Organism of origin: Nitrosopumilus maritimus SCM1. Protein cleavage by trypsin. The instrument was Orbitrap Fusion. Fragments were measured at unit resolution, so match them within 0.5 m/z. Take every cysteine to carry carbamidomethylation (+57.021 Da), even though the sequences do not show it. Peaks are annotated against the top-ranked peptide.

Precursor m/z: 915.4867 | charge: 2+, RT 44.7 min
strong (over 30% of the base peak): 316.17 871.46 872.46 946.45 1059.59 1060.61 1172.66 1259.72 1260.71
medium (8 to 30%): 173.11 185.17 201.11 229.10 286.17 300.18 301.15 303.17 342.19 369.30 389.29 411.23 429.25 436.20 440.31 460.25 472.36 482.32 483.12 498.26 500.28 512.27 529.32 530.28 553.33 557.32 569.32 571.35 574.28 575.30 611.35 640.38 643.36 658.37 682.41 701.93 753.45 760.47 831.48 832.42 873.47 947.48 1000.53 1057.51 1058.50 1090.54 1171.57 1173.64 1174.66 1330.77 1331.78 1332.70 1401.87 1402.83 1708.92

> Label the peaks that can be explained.
y4	389.29
y5	460.25
y6	574.28
y8	760.47
y9	831.48
y10	946.45
y11	1059.59
y12	1172.66
y13	1259.72
y14	1330.77
y15	1401.87
b2	201.11
b3	316.17
b4	429.25
b5	500.28
b6	571.35
b7	658.37
y6-NH3	557.32
b4-H2O	411.23
b5-H2O	482.32
b6-H2O	553.33
b7-H2O	640.38
b8-H2O	753.45
a2	173.11
a5	472.36
y10 13C	947.48
y11 13C	1060.61
y12 13C	1173.64
y13 13C	1260.71

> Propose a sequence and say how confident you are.
SLDLAASIIDASVNAGANK
ID confidence: 99%

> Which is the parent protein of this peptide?
Outer membrane protein (Nmar_1360, A9A2L7), residues 139 to 157.

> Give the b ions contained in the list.
b2, b3, b4, b5, b6 and b7.

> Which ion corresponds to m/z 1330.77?
m/z 1330.77 represents y14, namely the last 14 residues (ASIIDASVNAGANK), charge 1+.